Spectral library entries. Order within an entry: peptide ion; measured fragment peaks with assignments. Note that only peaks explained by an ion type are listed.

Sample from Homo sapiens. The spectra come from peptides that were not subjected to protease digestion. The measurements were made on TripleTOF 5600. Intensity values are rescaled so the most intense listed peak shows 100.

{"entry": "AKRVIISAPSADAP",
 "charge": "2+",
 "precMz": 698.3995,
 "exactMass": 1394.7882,
 "mzs": [187.105,371.158,442.190,468.803,540.400,557.257,568.389,596.347,605.357,640.872,681.476,750.503,768.515,811.555,839.547,1066.673,1094.666,1209.693,1262.723,1280.733],
 "intensities": [4,45,15,3,7,11,16,5,36,40,22,14,24,61,94,16,29,100,6,43],
 "ann": ["y2","internal PSAD","y5-H2O","b9 2+","a5","y6","b5","b12-H2O 2+","b12 2+","b13 2+","b6","b7-H2O","b7","a8","b8","a11","b11","b12","b13-H2O","b13"]}
ID confidence: 0.99

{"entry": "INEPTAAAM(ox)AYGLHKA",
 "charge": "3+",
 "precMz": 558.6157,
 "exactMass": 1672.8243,
 "mzs": [211.105,228.132,357.179,471.238,525.313,650.327,659.342,688.382,714.851,723.858,759.409,780.865,906.451,977.490,984.527,1048.528,1119.569,1446.730,1456.701,1543.735],
 "intensities": [15,13,20,18,18,18,100,21,34,37,15,44,22,19,13,29,23,30,20,19],
 "ann": ["b2-NH3","b2","b3","internal YGLH","y5","y13-H2O 2+","y13 2+","y6","y14-H2O 2+","y14 2+","y7","y15 2+","y8","y9","y10-CH4SO","y10","y11","y14","b14","y15-NH3"]}
ID confidence: 0.99

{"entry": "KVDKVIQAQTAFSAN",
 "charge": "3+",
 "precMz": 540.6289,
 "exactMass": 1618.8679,
 "mzs": [120.083,133.059,204.097,328.164,343.196,471.294,699.889,708.898,735.415,744.408,882.541,1182.690,1329.779,1469.808,1487.822],
 "intensities": [61,100,21,19,18,20,42,30,25,62,29,47,36,23,63],
 "ann": ["Imm-F","y1","y2","internal QAQ","b3","b4","b13-H2O 2+","b13 2+","b14-H2O 2+","b14 2+","b8","b11","b12","b14-H2O","b14"]}
ID confidence: 0.99

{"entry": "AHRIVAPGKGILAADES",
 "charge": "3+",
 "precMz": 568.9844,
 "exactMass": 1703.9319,
 "mzs": [106.050,110.072,217.079,235.093,348.176,365.204,494.303,550.846,577.357,620.403,648.395,669.409,678.424,735.928,800.454,930.557,987.568,1213.749,1599.873],
 "intensities": [28,10,32,10,9,15,12,8,46,12,100,10,17,64,17,10,12,17,23],
 "ann": ["y1","Imm-H","y2-H2O","y2","b3-NH3","b3","b10 2+","b11 2+","b5","a6","b6","b14-H2O 2+","b14 2+","b15 2+","b16 2+","b9","b10","b12","b16"]}
ID confidence: 0.99